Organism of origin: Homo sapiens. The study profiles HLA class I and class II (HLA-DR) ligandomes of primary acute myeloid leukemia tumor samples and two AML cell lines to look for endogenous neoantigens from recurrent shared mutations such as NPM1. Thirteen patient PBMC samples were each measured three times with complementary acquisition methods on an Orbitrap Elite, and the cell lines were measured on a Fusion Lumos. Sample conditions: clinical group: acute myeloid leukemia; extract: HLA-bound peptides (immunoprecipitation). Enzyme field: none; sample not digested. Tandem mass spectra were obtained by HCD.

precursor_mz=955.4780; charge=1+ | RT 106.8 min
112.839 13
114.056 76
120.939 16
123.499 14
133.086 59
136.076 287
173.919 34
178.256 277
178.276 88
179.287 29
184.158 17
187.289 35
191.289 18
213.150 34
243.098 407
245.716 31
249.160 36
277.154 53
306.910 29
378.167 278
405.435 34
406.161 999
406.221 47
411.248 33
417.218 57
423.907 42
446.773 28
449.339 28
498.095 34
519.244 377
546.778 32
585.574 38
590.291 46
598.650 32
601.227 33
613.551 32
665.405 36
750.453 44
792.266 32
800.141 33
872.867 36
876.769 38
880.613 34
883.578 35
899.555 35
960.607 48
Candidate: (+42.01)-AEYLASIF, 80%; (+42.01)-AEYLASLF, 15%
The I/L forms fit the peaks equally well.
Peak assignments for the first candidate: b3 406.16 | b2 243.10 | b4 519.24 | Y immonium 136.08 | a3 378.17 | b1 114.06 | internal-YL 277.15 | b5 590.29 | internal-YL-CO 249.16